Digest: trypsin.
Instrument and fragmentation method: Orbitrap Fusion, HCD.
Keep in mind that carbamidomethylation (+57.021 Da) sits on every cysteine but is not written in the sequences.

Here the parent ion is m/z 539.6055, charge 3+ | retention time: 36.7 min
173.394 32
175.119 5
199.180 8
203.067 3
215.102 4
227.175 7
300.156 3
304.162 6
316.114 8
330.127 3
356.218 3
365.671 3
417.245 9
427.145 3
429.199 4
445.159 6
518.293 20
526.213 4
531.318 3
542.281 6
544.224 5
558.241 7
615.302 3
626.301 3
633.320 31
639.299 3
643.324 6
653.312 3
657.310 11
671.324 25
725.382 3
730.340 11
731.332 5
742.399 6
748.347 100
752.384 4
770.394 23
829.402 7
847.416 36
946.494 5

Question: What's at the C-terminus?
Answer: Arginine, symbol R.

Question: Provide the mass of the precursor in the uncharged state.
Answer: 1615.795 Da; that is (m/z − 1.00728) times 3.

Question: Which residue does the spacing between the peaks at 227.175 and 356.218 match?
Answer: The residue matching the gap of 129.043 is glutamate (E), residue mass 129.043.

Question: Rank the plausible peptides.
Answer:
1. ILEGEEVVDDTLER (99%)

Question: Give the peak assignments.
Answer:
| m/z | ion |
|---|---|
| 175.119 | y1+ |
| 199.180 | a2+ |
| 215.102 | internal-VD |
| 227.175 | b2+ |
| 300.156 | internal-LEG |
| 304.162 | y2+ |
| 316.114 | internal-EGE |
| 330.127 | internal-VDD |
| 356.218 | b3+ |
| 365.671 | y6-H2O++ |
| 417.245 | y3+ |
| 429.199 | internal-LEGE |
| 445.159 | internal-EGEE |
| 518.293 | y4+ |
| 542.281 | b5+ |
| 633.320 | y5+ |
| 653.312 | b6-H2O+ |
| 671.324 | b6+ |
| 730.340 | y6-H2O+ |
| 742.399 | a7+ |
| 748.347 | y6+ |
| 752.384 | b7-H2O+ |
| 770.394 | b7+ |
| 829.402 | y7-H2O+ |
| 847.416 | y7+ |

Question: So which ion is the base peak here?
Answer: The annotation at m/z 748.347 is y6+, which stands for the last 6 residues (DDTLER), charge 1+.

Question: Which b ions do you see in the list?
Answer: b2, b3, b5, b6 and b7.

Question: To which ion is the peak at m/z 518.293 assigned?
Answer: The peak at m/z 518.293 comes from y4+, that is, the last 4 residues (TLER), charge 1+.